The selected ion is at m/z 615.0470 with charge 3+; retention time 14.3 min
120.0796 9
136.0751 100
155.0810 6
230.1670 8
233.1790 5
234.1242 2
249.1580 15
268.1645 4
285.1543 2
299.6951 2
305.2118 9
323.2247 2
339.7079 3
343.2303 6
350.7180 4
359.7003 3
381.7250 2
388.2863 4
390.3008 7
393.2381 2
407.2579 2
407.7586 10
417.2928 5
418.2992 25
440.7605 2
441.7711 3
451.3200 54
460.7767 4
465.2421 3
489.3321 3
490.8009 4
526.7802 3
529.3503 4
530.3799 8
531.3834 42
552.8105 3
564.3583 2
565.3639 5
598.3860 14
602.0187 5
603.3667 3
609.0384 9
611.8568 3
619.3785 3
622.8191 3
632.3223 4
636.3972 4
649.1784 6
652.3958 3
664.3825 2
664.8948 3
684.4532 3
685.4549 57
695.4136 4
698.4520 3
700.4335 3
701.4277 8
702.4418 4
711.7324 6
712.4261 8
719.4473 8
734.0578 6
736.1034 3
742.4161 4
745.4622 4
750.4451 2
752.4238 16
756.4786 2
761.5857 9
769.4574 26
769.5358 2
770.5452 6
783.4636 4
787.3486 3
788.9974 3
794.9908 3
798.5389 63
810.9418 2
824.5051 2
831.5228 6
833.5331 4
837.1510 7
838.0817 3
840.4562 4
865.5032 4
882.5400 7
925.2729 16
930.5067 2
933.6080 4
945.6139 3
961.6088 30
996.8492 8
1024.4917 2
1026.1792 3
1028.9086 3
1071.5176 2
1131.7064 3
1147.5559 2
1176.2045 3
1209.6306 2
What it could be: {"[TMTpro]-ILPGLYIGNFK[TMTpro]": "99%"}
Chemical formula: C77[13C]14H145N15[15N]4O20
Monoisotopic mass: 1842.1264 Da
Precursor error: -3.9 ppm
Explained intensity: 63%
Bond coverage: 9 of 10
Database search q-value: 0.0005
From protein: Dual specificity protein phosphatase 22 (DUSP22, Q9NRW4)
Measured neutral mass: 1842.119 Da
Stretches of unproven order: P3-G4
Fragment annotation: [(451.32, "y1"), (598.39, "y2"), (299.70, "y2 2+"), (712.43, "y3"), (769.46, "y4"), (882.54, "y5"), (441.77, "y5 2+"), (418.30, "b1"), (531.38, "b2"), (685.45, "b4"), (798.54, "b5"), (961.61, "b6"), (1131.71, "b8"), (695.41, "y3-NH3"), (752.42, "y4-NH3"), (865.50, "y5-NH3"), (390.30, "a1"), (770.55, "a5"), (933.61, "a6"), (609.04, "p-H2O 3+"), (155.08, "internal PG"), (268.16, "internal LPG"), (285.15, "internal IGN"), (120.08, "Imm-F"), (136.08, "Imm-Y"), (305.21, "intact tag")]

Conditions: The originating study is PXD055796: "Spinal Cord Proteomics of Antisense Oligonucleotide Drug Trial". The sample originates from Homo sapiens. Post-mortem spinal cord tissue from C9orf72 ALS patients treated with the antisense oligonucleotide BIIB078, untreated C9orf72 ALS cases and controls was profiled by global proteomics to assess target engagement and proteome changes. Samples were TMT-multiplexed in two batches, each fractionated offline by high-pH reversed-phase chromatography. Recorded for this sample: run type: fraction series; material: spinal cord tissue; extract: high-pH reversed-phase peptide fraction; fraction: 60. Cleaved with trypsin. These are HCD spectra acquired on Orbitrap Astral.